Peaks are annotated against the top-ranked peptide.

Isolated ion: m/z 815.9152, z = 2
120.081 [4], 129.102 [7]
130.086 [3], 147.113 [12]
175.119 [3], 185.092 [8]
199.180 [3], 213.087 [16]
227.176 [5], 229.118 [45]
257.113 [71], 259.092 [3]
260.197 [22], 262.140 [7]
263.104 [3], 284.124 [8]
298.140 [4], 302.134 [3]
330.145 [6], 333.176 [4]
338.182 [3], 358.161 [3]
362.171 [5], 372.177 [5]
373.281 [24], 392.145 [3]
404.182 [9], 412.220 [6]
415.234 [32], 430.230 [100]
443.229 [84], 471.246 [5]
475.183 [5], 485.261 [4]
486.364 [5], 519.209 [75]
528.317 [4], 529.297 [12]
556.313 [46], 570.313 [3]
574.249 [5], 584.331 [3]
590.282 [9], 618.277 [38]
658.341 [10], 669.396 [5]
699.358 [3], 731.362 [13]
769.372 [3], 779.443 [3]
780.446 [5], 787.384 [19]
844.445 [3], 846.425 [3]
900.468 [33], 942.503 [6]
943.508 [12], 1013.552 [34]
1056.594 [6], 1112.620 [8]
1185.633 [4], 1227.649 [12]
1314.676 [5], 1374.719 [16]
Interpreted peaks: 147.113 y1 +K, 262.140 y2 +D, 333.176 y3 +A, 430.230 y4 +P, 529.297 y5 +V, 658.341 y6 +E, 787.384 y7 +E, 900.468 y8 +L, 1013.552 y9 +I, 1112.620 y10 +V, 1227.649 y11 +D, 1374.719 y12 +F, 257.113 b2 +[+26.0157]-TE, 404.182 b3 +F, 519.209 b4 +D, 618.277 b5 +V, 731.362 b6 +I, 844.445 b7 +L, 129.102 y1-H2O, 130.086 y1-NH3, 412.220 y4-H2O, 769.372 y7-H2O, 229.118 a2, 590.282 a5, 199.180 internal IL-CO, 227.176 internal IL, 259.092 internal EE, 263.104 internal FD, 284.124 internal PAD, 358.161 internal EEV, 362.171 internal FDV, 372.177 internal LEE, 392.145 internal EFD, 471.246 internal LEEV, 485.261 internal ILEE, 120.081 imm(F)
Likeliest peptide: [+26.0157]-TEFDVILEEVPADK (90%)
Mods: an acetaldehyde adduct on the N-terminus | Monoisotopic mass: 1629.8138 Da | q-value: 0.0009 | Source protein: Large ribosomal subunit protein bL12 (rplL, P23349) | Location: 59-72 | Species: Synechocystis sp. | Precursor neutral mass: 1629.816 Da

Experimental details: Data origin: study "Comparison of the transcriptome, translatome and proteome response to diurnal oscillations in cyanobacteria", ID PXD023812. The sample originates from Synechocystis sp. PCC 6803 substr. GT-I. Conditions of this sample: strain: PCC 6803 substrain GT-I; material: cells; medium: BG-11; setting: turbidostat photobioreactor, artificial day-night light regime, 7% CO2. For digestion, trypsin was used. Acquired on Q Exactive HF with HCD.